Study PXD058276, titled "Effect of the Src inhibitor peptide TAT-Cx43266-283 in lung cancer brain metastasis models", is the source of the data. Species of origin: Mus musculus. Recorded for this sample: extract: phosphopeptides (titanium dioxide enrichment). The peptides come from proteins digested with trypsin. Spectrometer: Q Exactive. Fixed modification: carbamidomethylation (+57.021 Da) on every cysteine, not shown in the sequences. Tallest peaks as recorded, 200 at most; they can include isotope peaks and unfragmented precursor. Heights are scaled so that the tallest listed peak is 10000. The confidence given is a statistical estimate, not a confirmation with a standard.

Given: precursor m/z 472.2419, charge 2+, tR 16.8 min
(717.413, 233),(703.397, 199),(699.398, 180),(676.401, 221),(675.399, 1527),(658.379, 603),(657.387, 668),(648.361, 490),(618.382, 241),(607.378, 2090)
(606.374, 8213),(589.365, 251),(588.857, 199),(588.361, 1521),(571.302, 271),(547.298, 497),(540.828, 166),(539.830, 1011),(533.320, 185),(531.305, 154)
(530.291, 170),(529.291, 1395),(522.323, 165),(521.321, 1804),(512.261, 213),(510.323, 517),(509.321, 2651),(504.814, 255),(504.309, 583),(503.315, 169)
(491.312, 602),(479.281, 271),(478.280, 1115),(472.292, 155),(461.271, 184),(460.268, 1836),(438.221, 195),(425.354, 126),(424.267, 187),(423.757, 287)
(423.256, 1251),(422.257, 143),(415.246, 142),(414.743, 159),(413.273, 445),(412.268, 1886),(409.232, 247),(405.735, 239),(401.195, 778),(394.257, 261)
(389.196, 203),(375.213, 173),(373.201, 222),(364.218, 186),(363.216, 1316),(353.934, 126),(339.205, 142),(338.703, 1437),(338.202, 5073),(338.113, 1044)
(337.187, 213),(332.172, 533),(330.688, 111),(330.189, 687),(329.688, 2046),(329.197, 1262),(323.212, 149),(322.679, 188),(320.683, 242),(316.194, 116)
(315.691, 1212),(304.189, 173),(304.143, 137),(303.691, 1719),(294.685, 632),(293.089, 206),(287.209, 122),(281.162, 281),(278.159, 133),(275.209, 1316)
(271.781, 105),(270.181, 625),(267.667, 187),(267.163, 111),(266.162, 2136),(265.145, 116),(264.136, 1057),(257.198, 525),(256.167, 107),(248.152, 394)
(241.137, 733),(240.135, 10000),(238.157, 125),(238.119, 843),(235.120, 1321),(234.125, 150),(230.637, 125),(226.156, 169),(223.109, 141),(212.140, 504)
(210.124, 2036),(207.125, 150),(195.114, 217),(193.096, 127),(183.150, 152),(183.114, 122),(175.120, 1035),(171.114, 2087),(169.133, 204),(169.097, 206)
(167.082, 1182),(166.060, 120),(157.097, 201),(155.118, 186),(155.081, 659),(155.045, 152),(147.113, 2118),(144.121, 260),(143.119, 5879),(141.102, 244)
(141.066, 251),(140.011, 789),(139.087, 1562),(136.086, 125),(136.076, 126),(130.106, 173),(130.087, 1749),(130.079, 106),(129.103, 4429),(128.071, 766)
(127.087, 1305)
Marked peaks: b3-98 (240.135), y5 (606.374), a2 (143.119), y6-98(2+) (338.202), y1-18 (129.103), y4 (509.321), int(HK) (266.162), y1 (147.113), y5 iso1 (607.378), b2 (171.114), y3 (412.268), int(PPHK) (460.268), y1-17 (130.087), y5(2+) (303.691), y6-98 (675.399), y6-98(2+) iso1 (338.703), int(PH) (235.120), y2 (275.209), int(PHK) (363.216), precursor-98(2+) (423.256), b3 (338.113), b3-98 iso1 (241.137), y4-18 (491.312), int(PPH) (332.172), y2-18 (257.198), y4 iso1 (510.323), y3 iso1 (413.273), precursor-98(2+) iso1 (423.757), b6-98 (571.302), y3-18 (394.257), a2 iso1 (144.121), y6-98 iso1 (676.401), int(PP) (195.114), b4-98 (337.187), int(PHK) iso1 (364.218), int(PPHK) iso1 (461.271), b7-98 (699.398), y1-18 iso1 (130.106), int(PH-28) (207.125), y6-98(2+) iso2 (339.205), int(HK) iso1 (267.163)
Peptide: GLS(ph)PPHKK 0.99
Molecular formula: C39H67N12O13P
Mass error: +0.5 ppm